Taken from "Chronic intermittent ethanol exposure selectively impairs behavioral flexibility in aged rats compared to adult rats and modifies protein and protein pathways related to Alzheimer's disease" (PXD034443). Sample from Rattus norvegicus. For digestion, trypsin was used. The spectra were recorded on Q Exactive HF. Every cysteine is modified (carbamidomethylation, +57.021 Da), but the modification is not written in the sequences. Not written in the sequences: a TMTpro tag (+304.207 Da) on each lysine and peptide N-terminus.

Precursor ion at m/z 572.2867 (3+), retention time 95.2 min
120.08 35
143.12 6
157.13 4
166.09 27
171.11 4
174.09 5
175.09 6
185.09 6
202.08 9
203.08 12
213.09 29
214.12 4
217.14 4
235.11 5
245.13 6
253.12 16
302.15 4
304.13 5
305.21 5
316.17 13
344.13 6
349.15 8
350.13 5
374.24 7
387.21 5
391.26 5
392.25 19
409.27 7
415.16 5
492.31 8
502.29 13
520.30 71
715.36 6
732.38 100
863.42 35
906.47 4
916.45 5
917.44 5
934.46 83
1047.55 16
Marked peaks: F immonium = 120.08; int(AV-CO) = 143.12; y1+ = 166.09; int(AV) = 171.11; int(NS-CO) = 174.09; int(MA-CO) = 175.09; int(PD-CO) = 185.09; int(NS) = 202.08; int(MA) = 203.08; int(PD) = 213.09; int(VN) = 214.12; int(IM-CO) = 217.14; y2-H2O+ = 235.11; int(IM) = 245.13; y2+ = 253.12; int(MAV) = 302.15; whole tag = 305.21; int(MAI) = 316.17; int(PDM) = 344.13; y3-H2O+ = 349.15; y3-NH3+ = 350.13; int(AIMA) = 387.21; b1+ = 392.25; int(PDMA) = 415.16; a2+ = 492.31; b2-H2O+ = 502.29; b2+ = 520.30; b4-NH3+ = 715.36; b4+ = 732.38; b5+ = 863.42; a6+ = 906.47; b6-H2O+ = 916.45; b6-NH3+ = 917.44; b6+ = 934.46; b7+ = 1047.55
Top hit: SQPDMAIMAVNSF 99%
PTMs: only the fixed ones
Calculated mass: 1713.8391 Da
Error: -0.5 ppm
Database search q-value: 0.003
Source protein: AP-2 complex subunit beta (Ap2b1, P62944)
Protein's organism: Rattus norvegicus
Specificity: one end was not made by the enzyme